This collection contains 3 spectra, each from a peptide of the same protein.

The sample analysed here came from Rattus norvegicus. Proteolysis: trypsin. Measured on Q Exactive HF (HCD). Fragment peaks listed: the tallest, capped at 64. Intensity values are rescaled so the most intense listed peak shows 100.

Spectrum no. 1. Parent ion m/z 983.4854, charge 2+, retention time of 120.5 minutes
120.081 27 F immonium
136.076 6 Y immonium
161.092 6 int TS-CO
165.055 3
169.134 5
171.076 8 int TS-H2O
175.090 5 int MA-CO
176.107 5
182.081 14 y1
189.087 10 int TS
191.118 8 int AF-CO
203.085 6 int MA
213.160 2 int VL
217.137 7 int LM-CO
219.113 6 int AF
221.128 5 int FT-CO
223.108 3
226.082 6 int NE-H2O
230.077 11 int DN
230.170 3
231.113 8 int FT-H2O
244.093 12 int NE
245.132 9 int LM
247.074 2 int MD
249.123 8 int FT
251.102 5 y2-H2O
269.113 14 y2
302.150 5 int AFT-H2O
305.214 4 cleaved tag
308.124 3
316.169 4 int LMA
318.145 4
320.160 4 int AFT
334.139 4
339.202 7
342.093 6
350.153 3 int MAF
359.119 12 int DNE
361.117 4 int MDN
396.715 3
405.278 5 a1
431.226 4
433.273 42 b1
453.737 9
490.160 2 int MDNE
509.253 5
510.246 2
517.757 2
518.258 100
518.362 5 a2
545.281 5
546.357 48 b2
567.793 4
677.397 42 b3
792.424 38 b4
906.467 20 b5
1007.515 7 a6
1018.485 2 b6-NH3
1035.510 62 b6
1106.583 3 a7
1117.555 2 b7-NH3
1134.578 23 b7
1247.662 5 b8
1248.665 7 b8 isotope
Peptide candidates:
* [TMTpro]-QLMDNEVLMAFTSY, 99%

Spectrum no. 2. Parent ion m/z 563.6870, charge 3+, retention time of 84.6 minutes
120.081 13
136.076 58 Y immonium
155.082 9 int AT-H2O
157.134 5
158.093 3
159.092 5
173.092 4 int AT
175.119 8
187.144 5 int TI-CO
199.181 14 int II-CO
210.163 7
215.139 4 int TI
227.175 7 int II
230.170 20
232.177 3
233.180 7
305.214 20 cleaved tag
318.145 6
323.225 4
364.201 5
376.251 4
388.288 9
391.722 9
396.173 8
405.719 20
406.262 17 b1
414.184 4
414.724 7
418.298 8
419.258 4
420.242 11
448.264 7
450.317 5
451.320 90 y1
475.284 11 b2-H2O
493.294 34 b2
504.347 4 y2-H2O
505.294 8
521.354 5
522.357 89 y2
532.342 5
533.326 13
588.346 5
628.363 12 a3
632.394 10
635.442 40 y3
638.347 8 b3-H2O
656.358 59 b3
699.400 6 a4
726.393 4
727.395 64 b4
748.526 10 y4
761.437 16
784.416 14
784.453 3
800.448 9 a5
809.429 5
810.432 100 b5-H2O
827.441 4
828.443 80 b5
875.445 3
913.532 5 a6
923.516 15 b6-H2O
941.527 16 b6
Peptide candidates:
* [TMTpro]-TSYATIILAK[TMTpro], 99%

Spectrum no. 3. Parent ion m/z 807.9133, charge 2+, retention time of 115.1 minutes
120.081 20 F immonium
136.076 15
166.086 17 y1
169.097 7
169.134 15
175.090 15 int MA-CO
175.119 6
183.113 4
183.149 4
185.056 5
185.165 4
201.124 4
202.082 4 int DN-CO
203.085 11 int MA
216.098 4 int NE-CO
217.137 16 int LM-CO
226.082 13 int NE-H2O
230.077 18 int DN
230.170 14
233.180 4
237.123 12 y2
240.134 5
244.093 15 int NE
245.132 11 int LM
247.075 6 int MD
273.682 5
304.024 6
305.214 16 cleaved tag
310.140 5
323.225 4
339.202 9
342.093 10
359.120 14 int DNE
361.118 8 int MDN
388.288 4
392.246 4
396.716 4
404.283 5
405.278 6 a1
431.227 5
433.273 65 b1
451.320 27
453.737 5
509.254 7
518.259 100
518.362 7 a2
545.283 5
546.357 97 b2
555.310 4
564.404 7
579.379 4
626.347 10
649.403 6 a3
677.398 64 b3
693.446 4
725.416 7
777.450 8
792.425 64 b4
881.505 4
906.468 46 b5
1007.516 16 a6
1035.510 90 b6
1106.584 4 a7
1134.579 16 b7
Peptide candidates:
* [TMTpro]-QLMDNEVLMAF, 99%

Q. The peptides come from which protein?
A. Microsomal glutathione S-transferase 1 (Mgst1, P08011).

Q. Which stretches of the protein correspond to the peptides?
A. QLMDNEVLMAF (6-16), QLMDNEVLMAFTSY (6-19), TSYATIILAK (17-26).

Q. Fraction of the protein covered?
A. 14% of the protein: 21 of 155 residues.